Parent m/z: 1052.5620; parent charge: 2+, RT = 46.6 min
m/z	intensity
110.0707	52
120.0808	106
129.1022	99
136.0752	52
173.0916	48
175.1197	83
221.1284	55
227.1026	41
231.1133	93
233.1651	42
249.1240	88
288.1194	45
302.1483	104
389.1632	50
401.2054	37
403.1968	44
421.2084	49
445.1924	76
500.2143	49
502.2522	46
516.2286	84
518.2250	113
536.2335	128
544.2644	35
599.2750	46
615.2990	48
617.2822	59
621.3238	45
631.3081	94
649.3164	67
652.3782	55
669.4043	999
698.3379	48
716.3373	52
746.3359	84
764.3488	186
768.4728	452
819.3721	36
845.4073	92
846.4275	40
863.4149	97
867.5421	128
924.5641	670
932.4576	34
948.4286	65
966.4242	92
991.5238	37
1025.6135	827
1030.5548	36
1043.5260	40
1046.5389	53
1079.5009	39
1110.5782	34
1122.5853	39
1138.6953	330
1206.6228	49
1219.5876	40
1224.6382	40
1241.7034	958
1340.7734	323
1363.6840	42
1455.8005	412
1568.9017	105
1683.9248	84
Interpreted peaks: 175.1197 = y1, 669.4043 = y6, 768.4728 = y7, 867.5421 = y8, 924.5641 = y9, 1025.6135 = y10, 1138.6953 = y11, 1241.7034 = y12, 1340.7734 = y13, 1455.8005 = y14, 1683.9248 = y16, 249.1240 = b2, 421.2084 = b4, 536.2335 = b5, 649.3164 = b6, 764.3488 = b7, 863.4149 = b8, 966.4242 = b9, 1079.5009 = b10, 652.3782 = y6-17, 231.1133 = b2-18, 302.1483 = b3-18, 403.1968 = b4-18, 518.2250 = b5-18, 631.3081 = b6-18, 746.3359 = b7-18, 845.4073 = b8-18, 221.1284 = a2, 621.3238 = a6, 173.0916 = internal-TA, 288.1194 = internal-ATD, 401.2054 = internal-ATDL, 445.1924 = internal-TDLD, 120.0808 = imm. F
Best match: FTATDLDVCITGVVPANVLR - very high, 99%
Molecular formula: C93H154N24O29S; Calculated mass: 2103.1034 Da; Precursor error: +2.9 ppm; Share of listed intensity explained: 83%; Bond coverage: 13 of 19; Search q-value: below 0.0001; Protein: Beta sliding clamp (Amuc_0816, B2UQB4); Protein's organism: Akkermansia muciniphila; Precursor neutral mass: 2103.109 Da; Residues the ladder does not order: F1-T2, A3-T4, P15-L19

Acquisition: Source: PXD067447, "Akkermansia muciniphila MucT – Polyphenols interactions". The sample was obtained from Akkermansia muciniphila ATCC BAA-835. Conditions of this sample: strain: MucT (ATCC BAA-835); material: cells; medium: basal medium; treatment: vehicle control; time: 12 h. The digest was prepared with trypsin. Recorded with HCD fragmentation (instrument: Orbitrap Exploris 480).